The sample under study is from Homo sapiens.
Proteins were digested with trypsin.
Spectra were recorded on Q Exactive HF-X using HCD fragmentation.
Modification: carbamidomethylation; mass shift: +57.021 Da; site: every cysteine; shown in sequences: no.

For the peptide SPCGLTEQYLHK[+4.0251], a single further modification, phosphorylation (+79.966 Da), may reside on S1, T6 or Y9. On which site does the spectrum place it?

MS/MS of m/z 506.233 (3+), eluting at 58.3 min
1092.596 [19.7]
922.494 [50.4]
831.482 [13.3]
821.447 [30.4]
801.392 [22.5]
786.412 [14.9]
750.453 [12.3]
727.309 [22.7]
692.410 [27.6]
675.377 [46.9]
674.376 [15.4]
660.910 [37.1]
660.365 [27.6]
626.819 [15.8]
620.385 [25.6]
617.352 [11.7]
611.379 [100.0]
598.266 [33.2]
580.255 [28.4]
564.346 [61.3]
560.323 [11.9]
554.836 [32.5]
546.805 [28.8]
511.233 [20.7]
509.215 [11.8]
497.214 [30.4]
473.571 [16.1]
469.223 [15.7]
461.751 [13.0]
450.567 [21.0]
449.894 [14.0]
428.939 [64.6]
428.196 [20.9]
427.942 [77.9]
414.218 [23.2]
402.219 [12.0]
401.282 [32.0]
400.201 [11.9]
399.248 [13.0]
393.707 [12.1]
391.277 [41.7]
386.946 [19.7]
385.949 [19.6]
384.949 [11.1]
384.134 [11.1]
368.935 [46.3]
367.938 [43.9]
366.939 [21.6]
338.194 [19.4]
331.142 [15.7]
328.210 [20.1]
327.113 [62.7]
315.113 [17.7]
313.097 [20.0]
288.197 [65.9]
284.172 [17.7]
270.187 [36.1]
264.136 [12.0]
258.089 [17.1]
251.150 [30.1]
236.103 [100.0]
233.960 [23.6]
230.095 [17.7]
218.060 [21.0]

What is seen for y9 2+ at 546.805, y7 at 922.494 and y9 at 1092.596 fits S1 and does not fit T6. There is a fit between y4 at 564.346, y6 at 821.447 and y7 at 922.494 and S1, and none between y4 at 564.346, y6 at 821.447 and y7 at 922.494 and Y9. Site assignment: S1 (S[+79.9663]PCGLTEQYLHK[+4.0251]).

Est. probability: 99%
Peak assignments:
270.187 y2-H2O
288.197 y2
315.113 int PCG
327.113 b3-H3PO4
331.142 int CGL
338.194 y5-NH3 2+
384.134 b4-H3PO4
401.282 y3
402.219 y6-H2O 2+
428.196 int PCGL
450.567 y11 3+
461.751 y7 2+
473.571 prec-H3PO4 3+
497.214 b5-H3PO4
546.805 y9 2+
564.346 y4
598.266 b6-H3PO4
626.819 y10 2+
675.377 y5-NH3
692.410 y5
727.309 b7-H3PO4
821.447 y6
922.494 y7
1092.596 y9